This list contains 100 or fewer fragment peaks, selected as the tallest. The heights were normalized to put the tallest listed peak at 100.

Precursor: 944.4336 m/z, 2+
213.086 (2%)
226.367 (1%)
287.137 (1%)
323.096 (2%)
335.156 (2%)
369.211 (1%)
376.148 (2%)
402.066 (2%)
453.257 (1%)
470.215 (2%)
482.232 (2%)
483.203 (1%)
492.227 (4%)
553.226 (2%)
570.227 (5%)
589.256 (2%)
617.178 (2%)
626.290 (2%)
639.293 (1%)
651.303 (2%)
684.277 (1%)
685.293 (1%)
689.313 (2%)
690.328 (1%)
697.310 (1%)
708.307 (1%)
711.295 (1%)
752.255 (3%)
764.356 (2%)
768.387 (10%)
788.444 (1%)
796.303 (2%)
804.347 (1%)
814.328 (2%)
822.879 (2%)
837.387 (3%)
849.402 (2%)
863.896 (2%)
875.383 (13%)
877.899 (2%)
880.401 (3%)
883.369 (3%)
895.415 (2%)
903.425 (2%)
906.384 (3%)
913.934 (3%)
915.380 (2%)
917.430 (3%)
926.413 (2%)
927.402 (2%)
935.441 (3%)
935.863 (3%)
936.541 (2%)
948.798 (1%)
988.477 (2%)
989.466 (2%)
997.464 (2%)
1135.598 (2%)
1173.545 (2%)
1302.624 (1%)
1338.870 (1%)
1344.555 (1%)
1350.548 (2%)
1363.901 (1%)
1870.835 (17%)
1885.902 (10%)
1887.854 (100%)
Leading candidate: QC[+57.0215]ANLQNAIADAEQRGE (90%)
Modifications: carbamidomethylation on C2
Molecular formula: C74H122N26O30S
Calculated monoisotopic mass: 1886.8541 Da
Bond coverage: 7 of 16
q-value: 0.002
Neutral mass: 1886.853 Da
Cleavage: one end was not made by the enzyme
Order not shown by the fragments: C2-L5, N7-A8, A12-E17
What each peak is: y(6) = 689.313, y(7) = 804.347, y(8) = 875.383, y(9) = 988.477, y(11) = 1173.545, y(12)^2+ = 651.303, y(16)^2+ = 880.401, b(5)-NH3 = 570.227, b(6)-H2O = 697.310, b(8)-NH3 = 883.369, prec = 1887.854

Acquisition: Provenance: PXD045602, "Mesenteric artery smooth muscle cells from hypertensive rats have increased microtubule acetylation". The sample under study is from Rattus norvegicus. The sample: material: mesenteric artery; extract: anti-acetylated tubulin immunoprecipitation, trypsin and Glu-C digest. Digestion protease: trypsin. Acquisition was done on timsTOF Pro. The peak lists were processed by MaxQuant, which moves fragments of known charge to their 1+ m/z.